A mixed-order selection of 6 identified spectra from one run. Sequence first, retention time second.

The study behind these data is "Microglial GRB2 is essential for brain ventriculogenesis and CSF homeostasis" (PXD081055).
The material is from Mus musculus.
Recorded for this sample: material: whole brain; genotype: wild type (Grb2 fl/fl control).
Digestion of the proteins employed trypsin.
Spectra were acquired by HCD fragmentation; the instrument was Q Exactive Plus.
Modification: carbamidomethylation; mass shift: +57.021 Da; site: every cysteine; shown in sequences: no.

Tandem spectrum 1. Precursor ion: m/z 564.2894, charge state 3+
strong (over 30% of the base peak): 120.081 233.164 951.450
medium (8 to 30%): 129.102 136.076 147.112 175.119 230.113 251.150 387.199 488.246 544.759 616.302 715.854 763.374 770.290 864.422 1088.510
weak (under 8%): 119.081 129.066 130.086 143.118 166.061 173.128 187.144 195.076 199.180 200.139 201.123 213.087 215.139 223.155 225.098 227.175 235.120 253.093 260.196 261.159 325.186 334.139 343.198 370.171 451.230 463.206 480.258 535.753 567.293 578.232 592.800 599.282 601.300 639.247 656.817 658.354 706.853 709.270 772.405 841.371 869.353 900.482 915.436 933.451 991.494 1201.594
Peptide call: FLTQLHSTFQTPDR
Confidence: 0.99
Fragment matches: 120.08 [F immonium], 175.12 [y1], 187.14 [internal LT-CO], 213.09 [internal PD], 215.14 [internal LT], 223.16 [internal LH-CO], 225.10 [internal HS], 230.11 [internal TQ], 233.16 [a2], 251.15 [internal LH], 261.16 [b2], 325.19 [internal LTQ-H2O], 343.20 [internal LTQ], 370.17 [y3-NH3], 387.20 [y3], 480.26 [internal TQLH], 488.25 [y4], 535.75 [y9-H2O^2+], 544.76 [y9^2+], 599.28 [y5-NH3], 601.30 [y10^2+], 616.30 [y5], 656.82 [y11-NH3^2+], 706.85 [y12-H2O^2+], 715.85 [y12^2+], 763.37 [y6], 864.42 [y7], 951.45 [y8], 1088.51 [y9], 1201.59 [y10]
Recorded at 84.2 min

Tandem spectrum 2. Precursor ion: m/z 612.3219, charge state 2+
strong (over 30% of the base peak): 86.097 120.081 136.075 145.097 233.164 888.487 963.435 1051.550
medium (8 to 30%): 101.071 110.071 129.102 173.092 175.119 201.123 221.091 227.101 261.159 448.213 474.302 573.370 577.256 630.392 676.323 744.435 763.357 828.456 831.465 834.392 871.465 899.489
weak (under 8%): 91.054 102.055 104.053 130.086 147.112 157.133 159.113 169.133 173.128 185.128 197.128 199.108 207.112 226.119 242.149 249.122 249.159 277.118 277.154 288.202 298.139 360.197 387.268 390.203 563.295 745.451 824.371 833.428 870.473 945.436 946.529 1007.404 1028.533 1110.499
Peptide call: TAYGSNGVSVLR
Confidence: 0.99
Fragment matches: 86.10 [L/I immonium], 136.08 [Y immonium], 145.10 [a2], 173.09 [b2], 175.12 [y1], 221.09 [internal YG], 288.20 [y2], 387.27 [y3], 474.30 [y4], 573.37 [y5], 630.39 [y6], 744.44 [y7], 831.47 [y8], 870.47 [y9-H2O], 871.47 [y9-NH3], 888.49 [y9], 1051.55 [y10]
Recorded at 56.0 min

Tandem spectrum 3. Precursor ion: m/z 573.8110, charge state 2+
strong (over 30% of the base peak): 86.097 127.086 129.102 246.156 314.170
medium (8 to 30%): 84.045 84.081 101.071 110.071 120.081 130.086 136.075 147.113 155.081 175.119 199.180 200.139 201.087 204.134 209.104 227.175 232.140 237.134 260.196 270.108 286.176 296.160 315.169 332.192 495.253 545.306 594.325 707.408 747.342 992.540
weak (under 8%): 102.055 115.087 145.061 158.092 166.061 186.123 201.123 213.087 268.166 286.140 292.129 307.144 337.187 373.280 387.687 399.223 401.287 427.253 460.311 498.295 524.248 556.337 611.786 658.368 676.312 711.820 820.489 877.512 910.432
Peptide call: GPN(+0.98)GLLVYQGK
Confidence: 0.99
Fragment matches: 84.05 [Q-NH3 immonium], 84.08 [K-NH3 immonium], 86.10 [L/I immonium], 101.07 [Q immonium], 127.09 [a2], 129.10 [y1-H2O], 130.09 [y1-NH3], 136.08 [Y immonium], 147.11 [y1], 155.08 [b2], 186.12 [y2-H2O], 199.18 [internal LL-CO], 204.13 [y2], 213.09 [internal PN(+0.98)], 227.18 [internal LL], 270.11 [b3], 286.14 [internal N(+0.98)GL], 292.13 [internal YQ], 315.17 [y3-NH3], 332.19 [y3], 399.22 [internal N(+0.98)GLL], 495.25 [y4], 594.33 [y5], 707.41 [y6], 820.49 [y7], 877.51 [y8], 992.54 [y9]
Recorded at 68.2 min

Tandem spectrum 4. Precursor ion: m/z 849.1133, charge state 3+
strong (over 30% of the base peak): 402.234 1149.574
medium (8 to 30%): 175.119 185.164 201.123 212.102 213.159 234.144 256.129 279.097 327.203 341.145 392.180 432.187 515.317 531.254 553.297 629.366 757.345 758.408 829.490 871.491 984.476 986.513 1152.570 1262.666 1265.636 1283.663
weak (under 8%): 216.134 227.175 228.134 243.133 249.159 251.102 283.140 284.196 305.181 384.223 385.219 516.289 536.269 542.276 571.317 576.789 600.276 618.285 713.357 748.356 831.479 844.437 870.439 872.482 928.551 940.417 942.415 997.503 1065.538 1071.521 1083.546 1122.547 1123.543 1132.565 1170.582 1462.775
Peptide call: LVNPEPGYNVSLLYDLENLPASK
Confidence: 0.99
Fragment matches: 185.16 [a2], 201.12 [internal SL], 212.10 [internal NP], 213.16 [b2], 216.13 [y2-H2O], 227.18 [internal LL], 228.13 [internal NL], 234.14 [y2], 243.13 [internal LE], 249.16 [y5-H2O^2+], 251.10 [internal YD-CO], 256.13 [internal PAS], 279.10 [internal YD], 305.18 [y3], 327.20 [b3], 341.15 [internal NPE], 384.22 [y4-H2O], 392.18 [internal LYD], 402.23 [y4], 432.19 [internal PGYN], 515.32 [y5], 531.25 [internal PGYNV], 536.27 [b5-NH3], 553.30 [b5], 618.29 [internal PGYNVS], 629.37 [y6], 758.41 [y7], 870.44 [b8], 871.49 [y8], 984.48 [b9], 986.51 [y9], 1065.54 [b10-H2O], 1083.55 [b10], 1132.57 [y10-NH3], 1149.57 [y10], 1152.57 [b11-H2O], 1170.58 [b11], 1262.67 [y11], 1265.64 [b12-H2O], 1283.66 [b12], 1462.78 [y13]
Recorded at 155.1 min

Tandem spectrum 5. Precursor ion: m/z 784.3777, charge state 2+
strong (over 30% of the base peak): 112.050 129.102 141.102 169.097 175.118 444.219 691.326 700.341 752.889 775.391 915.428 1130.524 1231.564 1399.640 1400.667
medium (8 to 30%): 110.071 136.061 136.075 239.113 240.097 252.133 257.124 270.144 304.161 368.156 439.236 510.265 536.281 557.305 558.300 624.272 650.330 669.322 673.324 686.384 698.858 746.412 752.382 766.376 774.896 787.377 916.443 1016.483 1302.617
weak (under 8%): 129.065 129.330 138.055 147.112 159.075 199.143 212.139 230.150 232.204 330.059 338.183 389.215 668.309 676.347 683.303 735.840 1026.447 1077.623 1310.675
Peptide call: PAPATNTQNYATYR
Confidence: 0.99
Fragment matches: 136.08 [Y immonium], 141.10 [a2], 169.10 [b2], 175.12 [y1], 252.13 [internal PAT-H2O], 270.14 [internal PAT], 338.18 [y2], 439.24 [y3], 510.27 [y4], 673.32 [y5], 691.33 [y12-H2O^2+], 700.34 [y12^2+], 735.84 [y13^2+], 787.38 [y6], 915.43 [y7], 1016.48 [y8], 1130.52 [y9], 1231.56 [y10], 1302.62 [y11], 1399.64 [y12]
Recorded at 42.8 min

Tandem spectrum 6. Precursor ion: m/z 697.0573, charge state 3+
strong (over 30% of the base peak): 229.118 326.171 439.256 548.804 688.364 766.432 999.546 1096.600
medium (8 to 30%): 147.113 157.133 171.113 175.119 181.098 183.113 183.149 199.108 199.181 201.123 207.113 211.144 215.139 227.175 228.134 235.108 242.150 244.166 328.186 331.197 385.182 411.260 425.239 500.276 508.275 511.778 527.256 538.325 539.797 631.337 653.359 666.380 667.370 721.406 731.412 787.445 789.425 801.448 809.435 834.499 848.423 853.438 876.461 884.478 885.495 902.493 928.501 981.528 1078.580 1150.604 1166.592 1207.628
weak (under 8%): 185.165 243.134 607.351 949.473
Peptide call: LDVPLDLVQPPTITQQSPK
Confidence: 0.99
Fragment matches: 147.11 [y1], 171.11 [internal PT-CO], 181.10 [internal PT-H2O], 183.15 [internal PL-CO], 199.11 [internal PT], 201.12 [a2], 211.14 [internal PL], 215.14 [internal TI], 228.13 [internal VQ], 229.12 [b2], 244.17 [y2], 326.17 [internal PLD], 328.19 [b3], 331.20 [y3], 425.24 [b4], 439.26 [internal PLDL], 500.28 [y9^2+], 538.33 [b5], 539.80 [y10-H2O^2+], 548.80 [y10^2+], 666.38 [internal PLDLVQ], 688.36 [y6], 766.43 [b7], 801.45 [y7], 884.48 [y8-H2O], 902.49 [y8], 981.53 [y9-H2O], 999.55 [y9], 1078.58 [y10-H2O], 1096.60 [y10], 1207.63 [y11-NH3]
Recorded at 133.1 min